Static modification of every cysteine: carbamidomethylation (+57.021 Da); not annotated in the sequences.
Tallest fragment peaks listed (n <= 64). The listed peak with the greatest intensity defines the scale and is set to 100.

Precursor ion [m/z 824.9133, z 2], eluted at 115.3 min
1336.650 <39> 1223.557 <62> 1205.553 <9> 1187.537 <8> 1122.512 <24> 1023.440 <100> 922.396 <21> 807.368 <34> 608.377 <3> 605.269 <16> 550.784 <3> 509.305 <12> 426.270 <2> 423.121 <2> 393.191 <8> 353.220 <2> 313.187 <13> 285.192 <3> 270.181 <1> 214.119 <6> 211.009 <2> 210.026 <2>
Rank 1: (+43.01)-LGVLTVTDTTPDSMR
Match confidence: 0.80
Neutral mass: 1647.812 Da
Explained peaks: b2 = 214.119 | internal GVL = 270.181 | a3 = 285.192 | b3 = 313.187 | y3 = 393.191 | b4 = 426.270 | b5-H2O = 509.305 | y5 = 605.269 | b6-H2O = 608.377 | y7 = 807.368 | y8 = 922.396 | y9 = 1023.440 | y10 = 1122.512 | y11-H2O = 1205.553 | y11 = 1223.557 | y12 = 1336.650

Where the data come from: The sample comes from Homo sapiens. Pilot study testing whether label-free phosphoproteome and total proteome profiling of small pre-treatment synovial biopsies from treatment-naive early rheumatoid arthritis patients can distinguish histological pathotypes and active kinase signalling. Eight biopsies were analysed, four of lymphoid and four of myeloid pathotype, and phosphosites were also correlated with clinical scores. Recorded for this sample: material: synovial tissue biopsy; clinical group: rheumatoid arthritis, myeloid pathotype; treatment: none (treatment-naive); extract: total proteome. Digestion of the proteins employed trypsin. Instrument | Q Exactive.